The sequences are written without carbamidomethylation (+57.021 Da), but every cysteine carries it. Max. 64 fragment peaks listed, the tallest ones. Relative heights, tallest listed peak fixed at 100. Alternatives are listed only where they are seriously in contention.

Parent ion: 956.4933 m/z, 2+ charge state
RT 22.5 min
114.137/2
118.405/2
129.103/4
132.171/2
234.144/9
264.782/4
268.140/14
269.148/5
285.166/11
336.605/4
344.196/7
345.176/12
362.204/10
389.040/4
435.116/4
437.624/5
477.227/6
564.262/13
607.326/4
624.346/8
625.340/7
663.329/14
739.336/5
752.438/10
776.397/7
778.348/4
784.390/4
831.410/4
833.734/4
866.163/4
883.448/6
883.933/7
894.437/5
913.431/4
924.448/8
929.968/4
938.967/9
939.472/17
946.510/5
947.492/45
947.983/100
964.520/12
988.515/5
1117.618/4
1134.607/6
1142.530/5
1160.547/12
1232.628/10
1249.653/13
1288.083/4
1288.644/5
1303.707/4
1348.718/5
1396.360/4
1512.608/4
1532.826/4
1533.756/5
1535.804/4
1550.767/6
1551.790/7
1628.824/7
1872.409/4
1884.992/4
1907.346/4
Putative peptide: QRPLEKPDGLDVSDQSK, 0.99
Modified residues: none
Elemental formula: C80H134N24O30
Theoretical neutral mass: 1910.9698 Da
Precursor error: +1.2 ppm
Share of listed intensity explained: 71%
Cleavages seen: 11 of 16
Order not shown by the fragments: Q1-R2, P3-E5, P7-D8, G9-L10
Annotation: 234.144 is y2, 362.204 is y3, 477.227 is y4, 564.262 is y5, 663.329 is y6, 778.348 is y7, 1160.547 is y11, 1288.644 is y12, 285.166 is b2, 624.346 is b5, 752.438 is b6, 964.520 is b8, 1134.607 is b10, 1249.653 is b11, 625.340 is b11^2+, 1348.718 is b12, 1550.767 is b14, 883.448 is b16^2+, 129.103 is y1-18, 344.196 is y3-18, 345.176 is y3-17, 1142.530 is y11-18, 883.933 is y16-17^2+, 268.140 is b2-17, 607.326 is b5-17, 946.510 is b8-18, 1117.618 is b10-17, 1232.628 is b11-17, 1533.756 is b14-17, 831.410 is b15-17^2+, 947.492 is p-18^2+, 947.983 is p-17^2+

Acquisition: Experimental condition: run type: standard. Fragmentation method: HCD. The peptides are synthetic standards.